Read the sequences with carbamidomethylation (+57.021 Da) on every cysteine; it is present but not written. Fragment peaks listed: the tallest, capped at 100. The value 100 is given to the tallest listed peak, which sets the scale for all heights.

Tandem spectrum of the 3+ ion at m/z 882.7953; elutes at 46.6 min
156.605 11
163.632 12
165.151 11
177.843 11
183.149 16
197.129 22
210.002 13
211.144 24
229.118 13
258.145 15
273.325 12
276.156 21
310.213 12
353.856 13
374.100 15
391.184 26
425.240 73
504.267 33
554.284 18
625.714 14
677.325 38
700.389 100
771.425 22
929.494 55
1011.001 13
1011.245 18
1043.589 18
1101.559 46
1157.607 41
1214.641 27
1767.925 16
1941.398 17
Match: YKENAAPIVDLFQDLGTAPVIDEK
Certainty: 0.90
Competing matches: none
Modifications: none
Calculated mass: 2645.3588 Da
Share of listed intensity explained: 76%
Backbone bonds with an ion: 10 of 23
Source protein: Pyrroline-5-carboxylate reductase (proC, A5FLP2)
Measured neutral mass: 2645.364 Da
Order not fixed by the main ion series: Y1-A6, P7-D10, F12-Q13, D14-L15, G16-T17, P19-V20, E23-K24
Identified fragments: 183.149 (int PI-28), 197.129 (int PV), 211.144 (int PI), 229.118 (int DL), 258.145 (y_2-18), 276.156 (y_2), 310.213 (int PIV), 391.184 (y_3), 425.240 (int PIVD), 504.267 (y_4), 554.284 (int PVIDE), 677.325 (b_6), 700.389 (y_6), 771.425 (y_7), 929.494 (y_9), 1101.559 (b_10), 1157.607 (y_11), 1214.641 (b_11)

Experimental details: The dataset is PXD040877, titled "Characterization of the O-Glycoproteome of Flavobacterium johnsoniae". The sample was sourced from Flavobacterium johnsoniae UW101. Recorded for this sample: strain: UW101; extract: SDS-PAGE gel bands, trypsin digest. Cleavage enzyme: trypsin. Instrument used: Orbitrap Fusion Lumos.